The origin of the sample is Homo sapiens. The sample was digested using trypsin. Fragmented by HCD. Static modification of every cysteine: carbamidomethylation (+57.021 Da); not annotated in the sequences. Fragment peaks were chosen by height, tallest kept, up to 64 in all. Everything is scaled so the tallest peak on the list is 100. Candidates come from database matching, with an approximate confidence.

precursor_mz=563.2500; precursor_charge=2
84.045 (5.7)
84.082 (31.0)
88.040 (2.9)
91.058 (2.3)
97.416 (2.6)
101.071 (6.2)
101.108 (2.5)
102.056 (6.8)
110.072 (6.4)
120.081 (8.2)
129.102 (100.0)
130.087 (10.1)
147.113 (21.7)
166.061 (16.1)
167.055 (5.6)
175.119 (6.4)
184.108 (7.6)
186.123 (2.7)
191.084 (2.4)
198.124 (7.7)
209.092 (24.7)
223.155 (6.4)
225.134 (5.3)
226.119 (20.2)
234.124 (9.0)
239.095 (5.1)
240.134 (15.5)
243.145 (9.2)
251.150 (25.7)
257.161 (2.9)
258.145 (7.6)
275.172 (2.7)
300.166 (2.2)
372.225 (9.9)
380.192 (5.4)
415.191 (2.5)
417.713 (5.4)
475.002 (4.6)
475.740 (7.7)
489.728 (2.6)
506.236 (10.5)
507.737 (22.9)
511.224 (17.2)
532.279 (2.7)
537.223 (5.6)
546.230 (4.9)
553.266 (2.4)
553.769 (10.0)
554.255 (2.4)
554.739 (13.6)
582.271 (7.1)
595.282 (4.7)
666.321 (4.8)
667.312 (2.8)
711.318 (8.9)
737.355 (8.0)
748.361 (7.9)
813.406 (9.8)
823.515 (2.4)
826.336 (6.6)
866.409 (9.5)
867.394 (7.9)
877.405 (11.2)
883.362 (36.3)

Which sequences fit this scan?
NKGN[+0.9840]ECFQK (secure, 99%)

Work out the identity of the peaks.
| m/z | ion |
|---|---|
| 84.05 | immonium E-H2O |
| 84.08 | immonium K-NH3 |
| 101.07 | immonium Q |
| 101.11 | immonium K |
| 102.06 | immonium E |
| 120.08 | immonium F |
| 129.10 | y1-H2O |
| 130.09 | y1-NH3 |
| 147.11 | y1 |
| 225.13 | b2-H2O |
| 226.12 | b2-NH3 |
| 243.15 | b2 |
| 257.16 | y2-H2O |
| 258.15 | y2-NH3 |
| 275.17 | y2 |
| 300.17 | b3 |
| 415.19 | b4 |
| 506.24 | y8^2 |
| 554.26 | precursor-H2O^2 |
| 554.74 | precursor-NH3^2 |
| 582.27 | y4 |
| 711.32 | y5 |
| 826.34 | y6 |
| 883.36 | y7 |